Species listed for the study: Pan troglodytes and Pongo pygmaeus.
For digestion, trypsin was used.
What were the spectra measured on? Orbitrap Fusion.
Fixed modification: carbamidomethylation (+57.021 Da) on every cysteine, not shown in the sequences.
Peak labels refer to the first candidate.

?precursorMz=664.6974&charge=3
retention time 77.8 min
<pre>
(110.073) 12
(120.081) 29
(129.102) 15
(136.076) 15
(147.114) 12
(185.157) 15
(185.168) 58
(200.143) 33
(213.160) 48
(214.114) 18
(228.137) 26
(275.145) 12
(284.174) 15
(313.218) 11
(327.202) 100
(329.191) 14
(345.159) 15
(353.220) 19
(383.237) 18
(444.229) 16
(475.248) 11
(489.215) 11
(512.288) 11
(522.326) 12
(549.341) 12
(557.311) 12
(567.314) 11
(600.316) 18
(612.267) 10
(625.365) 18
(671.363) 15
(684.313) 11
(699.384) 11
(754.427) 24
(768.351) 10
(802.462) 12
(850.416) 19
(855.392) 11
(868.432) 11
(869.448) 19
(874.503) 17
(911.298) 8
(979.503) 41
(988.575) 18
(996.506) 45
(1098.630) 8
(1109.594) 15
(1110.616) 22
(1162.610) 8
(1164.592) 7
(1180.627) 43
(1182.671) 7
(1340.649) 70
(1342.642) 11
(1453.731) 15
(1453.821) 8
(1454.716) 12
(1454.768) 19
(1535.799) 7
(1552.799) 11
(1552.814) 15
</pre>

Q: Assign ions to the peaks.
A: 147.114 is y1 +K, 284.174 is y2 +H, 383.237 is y3 +V, 512.288 is y4 +E, 625.365 is y5 +L, 996.506 is y8 +QNE, 1109.594 is y9 +I, 1180.627 is y10 +A, 1340.649 is y11 +C, 1453.731 is y12 +L, 1552.814 is y13 +V, 213.160 is b2 +IV, 327.202 is b3 +N, 129.102 is y1-H2O, 979.503 is y8-NH3, 1162.610 is y10-H2O, 1535.799 is y13-NH3, 522.326 is b5-NH3, 185.168 is a2, 345.159 is int LCA, 444.229 is int VLCA, 110.073 is imm(H)

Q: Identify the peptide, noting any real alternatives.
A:
#1 IVNIVLCAIQNELEVHK | 0.99